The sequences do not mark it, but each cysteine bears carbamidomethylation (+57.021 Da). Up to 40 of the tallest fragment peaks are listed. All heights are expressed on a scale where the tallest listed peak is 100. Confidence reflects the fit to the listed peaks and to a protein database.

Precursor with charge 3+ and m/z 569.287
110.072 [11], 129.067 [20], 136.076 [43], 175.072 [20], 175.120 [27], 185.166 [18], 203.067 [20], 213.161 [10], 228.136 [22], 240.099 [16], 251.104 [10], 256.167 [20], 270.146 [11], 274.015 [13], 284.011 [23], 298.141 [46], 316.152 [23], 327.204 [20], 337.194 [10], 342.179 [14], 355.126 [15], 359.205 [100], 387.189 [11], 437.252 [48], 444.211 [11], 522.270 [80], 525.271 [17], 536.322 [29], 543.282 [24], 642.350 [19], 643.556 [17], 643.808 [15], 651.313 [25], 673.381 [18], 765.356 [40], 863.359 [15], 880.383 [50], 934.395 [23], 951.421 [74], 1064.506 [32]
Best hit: DSLAGVVIADNEYPSR
Match confidence: 99%
Next best: none in contention
PTMs: none | Matched intensity: 78% | Protein's organism: Homo sapiens | Precursor neutral mass: 1704.839 Da | Order not fixed by the main ion series: D1-S2, P14-S15
Peaks accounted for:
| m/z | ion |
|---|---|
| 129.067 | internal-AG |
| 136.076 | immonium Y |
| 175.072 | a2 |
| 175.120 | y1 |
| 185.166 | internal-VI-CO |
| 203.067 | b2 |
| 213.161 | internal-VI |
| 228.136 | internal-AGV |
| 256.167 | internal-GVV |
| 298.141 | b3-H2O |
| 316.152 | b3 |
| 327.204 | internal-AGVV |
| 342.179 | y3-NH3 |
| 359.205 | y3 |
| 387.189 | b4 |
| 444.211 | b5 |
| 522.270 | y4 |
| 525.271 | b6-H2O |
| 543.282 | b6 |
| 642.350 | b7 |
| 651.313 | y5 |
| 765.356 | y6 |
| 863.359 | y7-NH3 |
| 880.383 | y7 |
| 934.395 | y8-NH3 |
| 951.421 | y8 |
| 1064.506 | y9 |

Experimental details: Organism of origin: Homo sapiens. Fragmentation type: HCD.